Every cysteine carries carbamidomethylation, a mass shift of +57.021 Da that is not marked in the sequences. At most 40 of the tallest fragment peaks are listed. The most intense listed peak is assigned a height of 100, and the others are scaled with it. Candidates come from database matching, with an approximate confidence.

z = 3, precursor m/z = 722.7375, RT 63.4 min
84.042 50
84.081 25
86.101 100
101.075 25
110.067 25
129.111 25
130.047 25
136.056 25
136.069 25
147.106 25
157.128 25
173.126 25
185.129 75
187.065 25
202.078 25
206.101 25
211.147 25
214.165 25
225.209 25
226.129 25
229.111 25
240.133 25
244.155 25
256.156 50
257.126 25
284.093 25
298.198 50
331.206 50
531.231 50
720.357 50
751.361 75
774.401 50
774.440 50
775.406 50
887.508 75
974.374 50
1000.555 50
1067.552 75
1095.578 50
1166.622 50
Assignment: ALAPIDGEVSNVLLSGGELSPK
How sure: about even
Peaks accounted for:
m/z 84.08: K-NH3 immonium
m/z 185.13: b2
m/z 774.40: y8
m/z 775.41: y8 isotope
m/z 1000.56: y10
m/z 1067.55: b11
m/z 1166.62: b12

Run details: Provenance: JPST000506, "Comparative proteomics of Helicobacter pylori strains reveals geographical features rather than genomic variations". The sample: organism: Helicobacter pylori. The peptides come from proteins digested with trypsin.